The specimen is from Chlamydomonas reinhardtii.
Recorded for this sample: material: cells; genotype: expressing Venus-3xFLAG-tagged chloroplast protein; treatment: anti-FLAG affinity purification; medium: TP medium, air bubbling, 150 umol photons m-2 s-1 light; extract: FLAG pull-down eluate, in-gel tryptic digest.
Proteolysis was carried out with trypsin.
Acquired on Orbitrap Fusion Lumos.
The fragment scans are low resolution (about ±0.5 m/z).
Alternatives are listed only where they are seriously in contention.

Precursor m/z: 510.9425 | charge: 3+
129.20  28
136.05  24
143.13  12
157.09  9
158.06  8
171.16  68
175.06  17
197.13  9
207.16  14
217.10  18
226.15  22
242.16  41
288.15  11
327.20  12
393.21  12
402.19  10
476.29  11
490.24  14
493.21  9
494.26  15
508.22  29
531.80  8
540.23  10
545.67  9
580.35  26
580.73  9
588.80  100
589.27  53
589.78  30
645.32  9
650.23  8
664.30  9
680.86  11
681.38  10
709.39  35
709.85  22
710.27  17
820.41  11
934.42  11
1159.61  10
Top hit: LGAIPQNTNYQRR (confidence 99%)
PTMs: none | Elemental formula: C65H107N23O20 | Monoisotopic mass: 1529.8063 Da | Precursor mass error: -0.4 ppm | Explained intensity: 54% | Cleavages seen: 7 of 12 | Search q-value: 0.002 | Order not shown by the fragments: N7-R12
Identified fragments:
ion	m/z
y9²⁺	588.80
b2	171.16
b3	242.16
y12²⁺	709.39
b6	580.35
imm. Y	136.05
y1	175.06
y9³⁺	393.21
a2	143.13
a4	327.20
y6-NH3	820.41
y7²⁺	476.29
y7-NH3	934.42
y11²⁺	680.86
y8²⁺	540.23
y9-NH3	1159.61
y1-H2O	157.09
y10²⁺	645.32